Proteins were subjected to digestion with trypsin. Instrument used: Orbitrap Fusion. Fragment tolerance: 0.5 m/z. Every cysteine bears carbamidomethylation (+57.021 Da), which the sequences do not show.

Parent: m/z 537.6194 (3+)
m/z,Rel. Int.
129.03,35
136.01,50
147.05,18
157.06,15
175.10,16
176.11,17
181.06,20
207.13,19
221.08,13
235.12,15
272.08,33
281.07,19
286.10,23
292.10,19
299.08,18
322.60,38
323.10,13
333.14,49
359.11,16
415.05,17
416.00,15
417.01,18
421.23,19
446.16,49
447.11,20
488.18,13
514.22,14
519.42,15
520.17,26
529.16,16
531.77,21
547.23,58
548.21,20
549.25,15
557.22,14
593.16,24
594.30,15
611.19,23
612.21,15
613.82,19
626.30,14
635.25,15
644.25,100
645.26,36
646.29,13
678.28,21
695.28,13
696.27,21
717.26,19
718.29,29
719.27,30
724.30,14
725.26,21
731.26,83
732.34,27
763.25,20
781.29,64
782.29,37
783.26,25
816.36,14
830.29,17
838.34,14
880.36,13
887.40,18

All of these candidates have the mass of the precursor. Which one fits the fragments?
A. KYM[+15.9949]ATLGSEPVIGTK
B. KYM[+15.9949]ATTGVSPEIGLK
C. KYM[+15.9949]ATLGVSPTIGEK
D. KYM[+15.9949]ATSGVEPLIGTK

C

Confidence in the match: firm, 99%
What each peak is: 129.03 = y1-H2O, 136.01 = imm(Y), 147.05 = y1, 292.10 = b2, 322.60 = y6++, 333.14 = y3, 446.16 = y4, 447.11 = y4 isotope, 531.77 = parent-H2O+++, 547.23 = y5, 548.21 = y5 isotope, 593.16 = b5-H2O, 611.19 = b5, 626.30 = y6-H2O, 644.25 = y6, 645.26 = y6 isotope, 696.27 = a6, 724.30 = b6, 731.26 = y7, 732.34 = y7 isotope, 763.25 = b7-H2O, 781.29 = b7, 782.29 = b7 isotope, 830.29 = y8, 880.36 = b8, 887.40 = y9